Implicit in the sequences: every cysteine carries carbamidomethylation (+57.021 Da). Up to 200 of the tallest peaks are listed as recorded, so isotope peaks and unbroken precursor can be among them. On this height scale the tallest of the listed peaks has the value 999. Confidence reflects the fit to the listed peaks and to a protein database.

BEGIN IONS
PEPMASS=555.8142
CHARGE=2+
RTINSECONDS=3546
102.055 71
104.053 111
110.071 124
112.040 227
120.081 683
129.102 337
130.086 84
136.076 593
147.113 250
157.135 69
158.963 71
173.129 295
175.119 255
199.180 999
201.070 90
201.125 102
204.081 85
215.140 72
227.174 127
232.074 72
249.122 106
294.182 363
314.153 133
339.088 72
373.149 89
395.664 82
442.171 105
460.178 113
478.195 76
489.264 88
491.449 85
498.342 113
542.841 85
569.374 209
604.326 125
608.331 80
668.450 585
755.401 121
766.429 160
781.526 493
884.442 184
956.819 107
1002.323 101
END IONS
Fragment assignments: 102.055 [immonium E], 120.081 [immonium F], 129.102 [y1-H2O], 130.086 [y1-NH3], 147.113 [y1], 199.180 [a2], 227.174 [b2], 294.182 [y2], 608.331 [y5], 755.401 [y6], 884.442 [y7]
Matches:
1. LLEFNSIFK (prob. 0.99)
Modified residues: none
Formula: C54H83N11O14
Share of listed intensity explained: 39%
Neutral mass: 1109.614 Da
Residues the ladder does not order: N5-I7

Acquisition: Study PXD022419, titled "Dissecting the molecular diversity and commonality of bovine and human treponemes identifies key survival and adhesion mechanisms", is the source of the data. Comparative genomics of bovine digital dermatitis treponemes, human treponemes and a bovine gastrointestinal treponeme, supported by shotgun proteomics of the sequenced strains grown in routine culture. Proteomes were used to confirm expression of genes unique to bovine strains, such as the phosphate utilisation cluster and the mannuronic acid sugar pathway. Sample details: organism: Treponema pedis; material: cell pellet. Cleavage enzyme: trypsin. These spectra were measured on Q Exactive.